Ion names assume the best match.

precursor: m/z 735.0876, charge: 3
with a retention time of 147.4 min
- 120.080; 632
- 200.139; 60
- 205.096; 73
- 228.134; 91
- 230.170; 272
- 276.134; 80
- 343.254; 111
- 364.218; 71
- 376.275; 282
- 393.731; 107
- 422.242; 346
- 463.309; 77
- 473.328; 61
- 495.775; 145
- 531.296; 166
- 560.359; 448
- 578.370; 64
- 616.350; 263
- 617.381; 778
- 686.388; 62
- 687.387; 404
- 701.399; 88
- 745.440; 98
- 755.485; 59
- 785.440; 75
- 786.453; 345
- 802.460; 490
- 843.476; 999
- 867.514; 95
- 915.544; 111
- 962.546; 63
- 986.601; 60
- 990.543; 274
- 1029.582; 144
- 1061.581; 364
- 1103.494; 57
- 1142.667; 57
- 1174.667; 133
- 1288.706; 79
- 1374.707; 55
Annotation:
376.28,y1 +K(tmt)
463.31,y2 +S
560.36,y3 +P
617.38,y4 +G
745.44,y5 +Q
802.46,y6 +G
915.54,y7 +L
1029.58,y8 +N
1142.67,y9 +L
343.25,b1 +(tmt)-I
616.35,b4 +ASD
687.39,b5 +A
786.45,b6 +V
843.48,b7 +G
990.54,b8 +F
1061.58,b9 +A
1174.67,b10 +L
1288.71,b11 +N
364.22,y5-H2O 2+
785.44,y6-NH3
473.33,a3
962.55,a8
200.14,LN-CO internal
205.10,GF internal
228.13,LN internal
276.13,GFA internal
120.08,imm. F
230.17,tag ion
Suggested sequence: (tmt)-IASDAVGFALNLGQGPSK(tmt) (near certain)
Formula: C93[13C]8H165N23[15N]2O29
Mass error: -0.2 ppm
Bonds covered: 15 of 17
Neutral mass: 2202.241 Da

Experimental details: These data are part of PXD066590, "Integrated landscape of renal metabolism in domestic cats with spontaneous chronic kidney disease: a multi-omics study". In terms of species, the sample is from Felis catus. Experimental condition: material: kidney cortex. Digestion was done with trypsin. The instrument used was Orbitrap Fusion Lumos.